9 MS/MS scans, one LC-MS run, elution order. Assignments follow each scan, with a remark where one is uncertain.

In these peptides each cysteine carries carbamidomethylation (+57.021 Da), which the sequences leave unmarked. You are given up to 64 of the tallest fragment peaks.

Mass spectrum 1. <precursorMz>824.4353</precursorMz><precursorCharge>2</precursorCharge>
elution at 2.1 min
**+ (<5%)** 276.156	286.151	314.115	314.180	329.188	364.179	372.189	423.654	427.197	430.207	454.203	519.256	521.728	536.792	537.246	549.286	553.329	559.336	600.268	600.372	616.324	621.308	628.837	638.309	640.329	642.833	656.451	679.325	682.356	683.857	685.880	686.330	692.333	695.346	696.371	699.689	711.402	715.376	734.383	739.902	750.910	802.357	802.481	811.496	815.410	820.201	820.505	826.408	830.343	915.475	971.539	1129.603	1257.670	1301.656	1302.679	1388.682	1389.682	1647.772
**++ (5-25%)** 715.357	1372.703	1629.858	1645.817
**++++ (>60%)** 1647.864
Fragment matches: y5 (715.357), y7 +TV (915.475), y9 +TI (1129.603), y11 +GD (1301.656), y12 +A (1372.703), y13²⁺ +K (750.910), b5 (519.256), b12 (1388.682), y11-NH3²⁺ (642.833), b7-H2O (715.376), b11-H2O²⁺ (621.308), b12-NH3²⁺ (686.330), prec (1647.864), b12 M+1 (1389.682)
Best hit: FKAGDTITVYYEIK
Confidence: confident
Bonds covered: 7 of 13
Measured neutral mass: 1646.856 Da

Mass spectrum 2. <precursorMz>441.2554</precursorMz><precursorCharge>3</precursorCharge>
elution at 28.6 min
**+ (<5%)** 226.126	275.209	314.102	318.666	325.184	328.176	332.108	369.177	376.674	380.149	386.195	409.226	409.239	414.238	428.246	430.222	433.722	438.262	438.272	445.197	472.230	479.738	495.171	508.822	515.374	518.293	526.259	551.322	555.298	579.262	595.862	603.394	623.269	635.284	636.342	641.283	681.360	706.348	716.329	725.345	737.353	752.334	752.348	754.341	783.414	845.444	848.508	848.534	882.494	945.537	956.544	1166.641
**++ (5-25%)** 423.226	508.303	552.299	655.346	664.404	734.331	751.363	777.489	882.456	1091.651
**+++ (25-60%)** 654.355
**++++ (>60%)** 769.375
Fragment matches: y3 +FEK (423.226), y4 +K (551.322), y5 +I (664.404), y6 +I (777.489), y7 +A (848.534), y9 +DK (1091.651), y10²⁺ +V (595.862)
Best hit: MVDKAIIKFEK
Confidence: probable
Bonds covered: 7 of 10
Measured neutral mass: 1320.744 Da

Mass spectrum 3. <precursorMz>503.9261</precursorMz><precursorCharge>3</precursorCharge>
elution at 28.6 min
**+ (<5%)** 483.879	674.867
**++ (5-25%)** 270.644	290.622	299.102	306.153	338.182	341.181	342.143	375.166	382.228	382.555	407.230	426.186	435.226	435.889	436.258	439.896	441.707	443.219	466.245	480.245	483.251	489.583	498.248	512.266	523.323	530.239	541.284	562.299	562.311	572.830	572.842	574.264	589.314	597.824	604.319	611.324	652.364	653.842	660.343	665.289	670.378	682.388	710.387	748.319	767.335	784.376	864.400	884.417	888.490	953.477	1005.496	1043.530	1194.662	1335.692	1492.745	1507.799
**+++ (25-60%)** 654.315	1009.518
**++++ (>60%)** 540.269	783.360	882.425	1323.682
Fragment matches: y2 +MR (306.153), y3 +H (443.219), y4 +P (540.269), y4²⁺ (270.644), y5 +N (654.315), y6 +E (783.360), y7 +V (882.425), y9²⁺ +LK (562.311), y10 +A (1194.662), y10²⁺ (597.824), y11 +E (1323.682), y3-NH3 (426.186), y7-H2O (864.400), y10-NH3²⁺ (589.314), y11-NH3²⁺ (653.842), b5-NH3 (611.324), b6-NH3 (710.387), b8-NH3 (953.477), prec-NH3³⁺ (498.248)
Best hit: WEALKVENPHMR
Confidence: confident
Bonds covered: 9 of 11
Measured neutral mass: 1508.756 Da

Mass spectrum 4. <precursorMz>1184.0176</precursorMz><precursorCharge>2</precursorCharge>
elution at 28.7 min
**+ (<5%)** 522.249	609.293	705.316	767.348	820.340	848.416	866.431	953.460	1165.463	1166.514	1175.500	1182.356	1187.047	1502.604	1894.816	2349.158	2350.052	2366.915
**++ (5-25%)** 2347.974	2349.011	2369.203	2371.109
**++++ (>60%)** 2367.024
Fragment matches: y6 (705.316), y7 +D (820.340), b5 (522.249), b6 +S (609.293), b8 +GT (767.348), b9 +V (866.431), b10 +S (953.460), b9-H2O (848.416), prec-NH3²⁺ (1175.500), prec (2367.024)
Best hit: GTTYVSGTVSYSSEQDNNDNTK
Confidence: probable
Bonds covered: 7 of 21
Measured neutral mass: 2366.021 Da

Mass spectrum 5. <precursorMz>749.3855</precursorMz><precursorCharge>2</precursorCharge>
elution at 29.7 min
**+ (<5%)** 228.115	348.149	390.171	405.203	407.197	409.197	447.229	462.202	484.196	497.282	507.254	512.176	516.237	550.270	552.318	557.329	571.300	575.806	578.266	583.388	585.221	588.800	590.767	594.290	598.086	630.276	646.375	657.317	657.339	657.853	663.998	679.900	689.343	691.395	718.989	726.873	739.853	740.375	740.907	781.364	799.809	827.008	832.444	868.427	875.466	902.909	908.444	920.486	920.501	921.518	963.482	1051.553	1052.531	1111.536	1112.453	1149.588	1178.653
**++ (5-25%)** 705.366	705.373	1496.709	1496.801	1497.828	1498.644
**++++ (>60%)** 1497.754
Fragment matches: y7 (705.366), y9 +SK (920.501), y10 +M (1051.553), y11²⁺ +V (575.806), y12²⁺ +Y (657.339), b3 +SPY (348.149), b4 +V (447.229), b5 +M (578.266), b10-NH3²⁺ (516.237), a5 (550.270), prec-H2O²⁺ (740.375), prec (1497.754)
Best hit: SPYVMSKPSAAFGR
Confidence: probable
Bonds covered: 5 of 13
Measured neutral mass: 1496.756 Da

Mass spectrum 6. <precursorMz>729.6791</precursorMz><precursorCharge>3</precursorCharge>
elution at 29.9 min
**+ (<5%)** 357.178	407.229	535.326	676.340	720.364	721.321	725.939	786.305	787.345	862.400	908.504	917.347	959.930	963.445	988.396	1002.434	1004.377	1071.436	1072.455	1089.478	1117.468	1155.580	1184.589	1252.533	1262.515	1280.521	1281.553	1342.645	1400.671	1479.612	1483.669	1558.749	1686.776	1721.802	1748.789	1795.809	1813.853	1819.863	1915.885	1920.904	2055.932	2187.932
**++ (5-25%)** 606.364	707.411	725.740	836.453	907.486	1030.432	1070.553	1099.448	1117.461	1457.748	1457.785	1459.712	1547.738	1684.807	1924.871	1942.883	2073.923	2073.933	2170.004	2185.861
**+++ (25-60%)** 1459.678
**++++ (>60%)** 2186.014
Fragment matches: y3 +YPK (407.229), y4 +K (535.326), y5 +A (606.364), y6 +T (707.411), y7 +E (836.453), y8 +A (907.486), y9 +Y (1070.553), y12 +NES (1400.671), y13 +F (1547.738), y14 +H (1684.807), y15 +E (1813.853), y16 +E (1942.883), y17 +M (2073.923), b6 (787.345), b8 +NE (1030.432), b9 +S (1117.461), b10 +Y (1280.521), y16-H2O (1924.871), y17-H2O (2055.932), b9-H2O (1099.448), b10-H2O (1262.515), a8 (1002.434), a10 (1252.533)
Best hit: LMEEHFNESYAETAKYPK
Confidence: confident
Bonds covered: 14 of 17
Measured neutral mass: 2186.015 Da

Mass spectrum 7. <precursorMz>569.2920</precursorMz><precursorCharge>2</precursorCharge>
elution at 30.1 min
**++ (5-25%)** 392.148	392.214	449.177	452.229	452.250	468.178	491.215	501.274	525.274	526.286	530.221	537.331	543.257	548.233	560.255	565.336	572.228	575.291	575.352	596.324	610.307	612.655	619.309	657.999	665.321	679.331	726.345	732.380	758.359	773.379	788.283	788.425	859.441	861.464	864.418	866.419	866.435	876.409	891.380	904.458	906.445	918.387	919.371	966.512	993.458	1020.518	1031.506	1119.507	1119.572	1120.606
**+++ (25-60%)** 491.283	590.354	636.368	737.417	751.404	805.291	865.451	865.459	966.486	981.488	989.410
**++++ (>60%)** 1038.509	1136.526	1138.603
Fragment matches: y4 (392.214), y5 +V (491.283), y6 +V (590.354), y7 +F (737.417), y9 +DE (981.488), y10 +G (1038.509), b5 (548.233), b5-H2O (530.221), int DEFV (491.215)
Best hit: VGDEFVVSSAK
Confidence: confident
Bonds covered: 6 of 10
Measured neutral mass: 1136.569 Da

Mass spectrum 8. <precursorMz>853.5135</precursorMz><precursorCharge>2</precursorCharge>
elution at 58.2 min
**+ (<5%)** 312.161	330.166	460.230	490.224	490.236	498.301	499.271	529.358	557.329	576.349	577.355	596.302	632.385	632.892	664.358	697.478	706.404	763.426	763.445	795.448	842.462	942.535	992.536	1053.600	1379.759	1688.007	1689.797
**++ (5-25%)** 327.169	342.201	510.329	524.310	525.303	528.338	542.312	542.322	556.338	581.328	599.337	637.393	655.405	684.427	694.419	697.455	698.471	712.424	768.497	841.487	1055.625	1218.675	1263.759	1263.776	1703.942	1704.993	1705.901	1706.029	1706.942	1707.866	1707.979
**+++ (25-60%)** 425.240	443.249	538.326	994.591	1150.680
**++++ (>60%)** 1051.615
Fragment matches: y7 (697.455), y8 +A (768.497), y10 +PE (994.591), y11 +G (1051.615), y12 +V (1150.680), y13 +I (1263.759), y13²⁺ (632.385), b3 +IDL (342.201), b4 +T (443.249), b5 +I (556.338), b6 +V (655.405), b7 +G (712.424), b4-H2O (425.240), b5-H2O (538.326), b6-H2O (637.393), b7-H2O (694.419), a5 (528.338), a7 (684.427), int DLT (330.166), y13²⁺ M+1 (632.892)
Best hit: IDLTIVGPEAPLVAGLK
Confidence: probable
Bonds covered: 7 of 16
Measured neutral mass: 1705.012 Da

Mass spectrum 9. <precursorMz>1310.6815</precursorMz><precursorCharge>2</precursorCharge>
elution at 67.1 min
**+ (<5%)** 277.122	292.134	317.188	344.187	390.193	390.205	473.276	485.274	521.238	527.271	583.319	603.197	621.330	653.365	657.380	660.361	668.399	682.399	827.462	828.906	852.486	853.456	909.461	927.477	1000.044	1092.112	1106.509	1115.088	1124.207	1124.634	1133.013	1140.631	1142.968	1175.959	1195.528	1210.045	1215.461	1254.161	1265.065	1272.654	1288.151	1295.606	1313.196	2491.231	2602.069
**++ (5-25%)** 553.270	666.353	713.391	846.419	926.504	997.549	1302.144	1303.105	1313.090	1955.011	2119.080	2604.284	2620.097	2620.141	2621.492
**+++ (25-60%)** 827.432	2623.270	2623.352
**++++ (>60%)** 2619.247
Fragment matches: y6 (660.361), y8 +EG (846.419), y18 (1955.011), b2 +EF (277.122), b3 +I (390.205), b5 +IY (666.353), y9-H2O (927.477), b4-H2O (485.274), prec-NH3²⁺ (1302.144)
Best hit: EFIIYPNPVVENLFVEGEVGEVK
Confidence: possible
Measured neutral mass: 2619.348 Da

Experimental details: The biological material was derived from Chryseobacterium nematophagum. Recorded for this sample: material: culture supernatant (secreted proteins); time: overnight culture; extract: TCA precipitation. Enzyme: trypsin. Acquired on timsTOF HT.